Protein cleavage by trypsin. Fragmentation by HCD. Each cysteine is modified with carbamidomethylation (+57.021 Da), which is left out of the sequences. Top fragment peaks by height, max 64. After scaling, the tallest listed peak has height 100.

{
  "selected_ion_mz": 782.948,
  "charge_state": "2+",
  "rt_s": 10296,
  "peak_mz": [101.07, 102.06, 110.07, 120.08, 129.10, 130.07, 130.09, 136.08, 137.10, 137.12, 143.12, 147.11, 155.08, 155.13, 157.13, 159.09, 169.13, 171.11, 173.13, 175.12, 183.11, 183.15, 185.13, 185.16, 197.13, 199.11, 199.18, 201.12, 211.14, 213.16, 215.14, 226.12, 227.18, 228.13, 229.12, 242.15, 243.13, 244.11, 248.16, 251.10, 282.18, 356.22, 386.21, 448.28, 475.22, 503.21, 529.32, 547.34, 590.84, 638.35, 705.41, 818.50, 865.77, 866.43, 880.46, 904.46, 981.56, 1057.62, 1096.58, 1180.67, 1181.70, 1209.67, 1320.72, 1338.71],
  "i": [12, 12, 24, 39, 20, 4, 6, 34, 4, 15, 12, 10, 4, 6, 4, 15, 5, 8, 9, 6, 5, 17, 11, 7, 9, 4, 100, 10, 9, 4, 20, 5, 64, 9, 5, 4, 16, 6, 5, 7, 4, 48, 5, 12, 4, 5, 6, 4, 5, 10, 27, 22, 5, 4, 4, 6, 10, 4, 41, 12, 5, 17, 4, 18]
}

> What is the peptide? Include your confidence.
#1 LIELN[+0.9840]YLGTVSLTK [99%]

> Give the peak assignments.
y1 147.11, y2 248.16, y4 448.28, y5 547.34, y7 705.41, y8 818.50, y9 981.56, y10 1096.58, y11 1209.67, y12 1338.71, b2 227.18, b3 356.22, y1-H2O 129.10, y1-NH3 130.09, a2 199.18, internal LG-CO 143.12, internal LG 171.11, internal TV-CO 173.13, internal TV-H2O 183.11, internal LT-H2O 197.13, internal TV 201.12, internal LT 215.14, internal LN[+0.9840] 229.12, internal IE 243.13, imm E 102.06, imm Y 136.08